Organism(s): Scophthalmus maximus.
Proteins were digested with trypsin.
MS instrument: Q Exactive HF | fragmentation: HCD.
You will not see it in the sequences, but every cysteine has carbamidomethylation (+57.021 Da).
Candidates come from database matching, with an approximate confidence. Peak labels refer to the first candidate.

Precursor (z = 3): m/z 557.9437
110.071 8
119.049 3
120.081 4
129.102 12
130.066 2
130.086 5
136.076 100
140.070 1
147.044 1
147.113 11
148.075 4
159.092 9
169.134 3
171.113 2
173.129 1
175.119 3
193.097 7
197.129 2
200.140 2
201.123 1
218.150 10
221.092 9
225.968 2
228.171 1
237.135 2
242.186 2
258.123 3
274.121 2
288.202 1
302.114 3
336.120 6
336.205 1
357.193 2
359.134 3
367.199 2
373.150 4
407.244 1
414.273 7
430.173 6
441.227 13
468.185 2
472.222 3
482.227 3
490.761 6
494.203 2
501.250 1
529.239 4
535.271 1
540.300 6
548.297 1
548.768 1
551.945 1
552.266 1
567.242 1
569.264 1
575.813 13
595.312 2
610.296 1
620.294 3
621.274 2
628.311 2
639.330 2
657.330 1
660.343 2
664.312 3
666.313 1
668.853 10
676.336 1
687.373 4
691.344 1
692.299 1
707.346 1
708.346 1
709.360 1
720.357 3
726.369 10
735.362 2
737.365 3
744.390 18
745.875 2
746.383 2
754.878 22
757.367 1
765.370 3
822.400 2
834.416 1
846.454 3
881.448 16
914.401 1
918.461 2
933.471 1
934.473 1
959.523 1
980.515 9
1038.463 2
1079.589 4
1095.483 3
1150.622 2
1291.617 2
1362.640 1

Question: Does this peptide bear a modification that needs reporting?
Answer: No, there is none to report.

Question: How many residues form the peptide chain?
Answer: 16 residues long.

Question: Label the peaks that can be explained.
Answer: 147.113 is y1; 218.150 is y2; 414.273 is y4; 687.373 is y7; 744.390 is y8; 881.448 is y9; 441.227 is y9++; 980.515 is y10; 490.761 is y10++; 1079.589 is y11; 540.300 is y11++; 1150.622 is y12; 575.813 is y12++; 668.853 is y13++; 726.369 is y14++; 754.878 is y15++; 221.092 is b2; 336.120 is b3; 692.299 is b6; 129.102 is y1-H2O; 130.086 is y1-NH3; 200.140 is y2-H2O; 201.123 is y2-NH3; 660.343 is y13-NH3++; 745.875 is y15-H2O++; 193.097 is a2; 664.312 is a6; 552.266 is prec-NH3+++; 169.134 is internal PV-CO; 171.113 is internal AV; 197.129 is internal PV; 237.135 is internal VH; 258.123 is internal WA; 274.121 is internal DW-CO; 302.114 is internal DW; 336.205 is internal VVH; 357.193 is internal WAV; 359.134 is internal GDW; 373.150 is internal DWA; 430.173 is internal GDWA; 472.222 is internal DWAV; 110.071 is imm. H; 136.076 is imm. Y; 159.092 is imm. W; 746.383 is y15-H2O++ isotope

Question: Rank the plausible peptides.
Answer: YGDWAVVHGGSEPVAK
P(correct): 99%

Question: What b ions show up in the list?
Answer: b2, b3 and b6.

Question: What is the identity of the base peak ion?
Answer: m/z 136.076 corresponds to imm. Y, i.e. the immonium ion of tyrosine.